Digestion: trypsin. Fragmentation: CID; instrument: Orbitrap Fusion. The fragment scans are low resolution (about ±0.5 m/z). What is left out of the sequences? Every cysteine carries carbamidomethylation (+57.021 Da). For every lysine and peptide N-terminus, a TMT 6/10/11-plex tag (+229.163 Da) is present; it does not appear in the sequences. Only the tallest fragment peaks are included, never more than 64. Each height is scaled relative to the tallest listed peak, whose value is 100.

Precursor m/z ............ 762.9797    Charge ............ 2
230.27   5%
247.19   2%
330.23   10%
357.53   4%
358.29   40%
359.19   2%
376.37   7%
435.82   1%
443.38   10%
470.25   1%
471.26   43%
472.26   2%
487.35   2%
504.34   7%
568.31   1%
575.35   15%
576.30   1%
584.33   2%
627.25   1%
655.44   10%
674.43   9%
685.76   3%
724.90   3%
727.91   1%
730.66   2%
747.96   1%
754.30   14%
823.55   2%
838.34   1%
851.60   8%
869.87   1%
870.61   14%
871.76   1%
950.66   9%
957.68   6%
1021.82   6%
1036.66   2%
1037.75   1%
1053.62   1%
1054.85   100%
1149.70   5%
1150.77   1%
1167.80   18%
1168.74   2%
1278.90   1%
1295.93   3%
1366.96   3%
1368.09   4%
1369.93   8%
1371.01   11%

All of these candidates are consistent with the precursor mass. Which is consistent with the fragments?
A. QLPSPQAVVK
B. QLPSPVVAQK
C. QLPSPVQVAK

Answer: B, QLPSPVVAQK. A count of matched b and y ions gives 12 for A, 18 for B and 14 for C.

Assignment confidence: confident
Explained peaks: y1 at 376.37; y2 at 504.34; y3 at 575.35; y4 at 674.43; y6 at 870.61; y7 at 957.68; y8 at 1054.85; y9 at 1167.80; y9(2+) at 584.33; b1 at 358.29; b2 at 471.26; b4 at 655.44; b6 at 851.60; b7 at 950.66; b8 at 1021.82; b9 at 1149.70; y8-18 at 1036.66; a1 at 330.23; a2 at 443.38; parent-18(2+) at 754.30; b1 iso1 at 359.19; b2 iso1 at 472.26; y3 iso1 at 576.30; y6 iso1 at 871.76; y9 iso1 at 1168.74